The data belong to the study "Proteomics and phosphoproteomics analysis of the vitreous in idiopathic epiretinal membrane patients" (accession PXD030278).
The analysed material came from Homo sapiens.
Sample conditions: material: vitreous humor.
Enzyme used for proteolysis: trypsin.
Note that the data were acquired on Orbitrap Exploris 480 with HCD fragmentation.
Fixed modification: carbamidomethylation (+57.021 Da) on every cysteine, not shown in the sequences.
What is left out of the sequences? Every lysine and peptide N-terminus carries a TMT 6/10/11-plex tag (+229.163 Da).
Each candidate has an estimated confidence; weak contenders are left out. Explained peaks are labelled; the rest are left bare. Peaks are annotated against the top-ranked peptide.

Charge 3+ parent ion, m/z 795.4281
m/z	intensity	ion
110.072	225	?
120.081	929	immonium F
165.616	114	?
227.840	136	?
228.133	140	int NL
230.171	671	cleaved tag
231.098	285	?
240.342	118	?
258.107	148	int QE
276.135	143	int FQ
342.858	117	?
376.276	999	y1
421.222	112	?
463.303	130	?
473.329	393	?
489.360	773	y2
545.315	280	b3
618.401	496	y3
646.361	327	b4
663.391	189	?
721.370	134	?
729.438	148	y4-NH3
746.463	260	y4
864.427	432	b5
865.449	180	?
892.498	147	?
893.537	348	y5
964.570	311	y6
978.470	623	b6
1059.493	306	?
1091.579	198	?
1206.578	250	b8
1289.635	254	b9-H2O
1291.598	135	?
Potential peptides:
  EVSTW(diox)NLDTLAFQELK	fairly confident
Modifications: dioxidation on W5
Elemental formula: C102[13C]8H172N22[15N]2O34
Theoretical neutral mass: 2383.2677 Da
Error: -2.2 ppm
Share of listed intensity explained: 72%
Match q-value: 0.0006
From protein: Myocilin (MYOC, Q99972)
Location: 201-216
Organism: Homo sapiens
Order taken from the database: E1-S3, L7-D8, T9-L10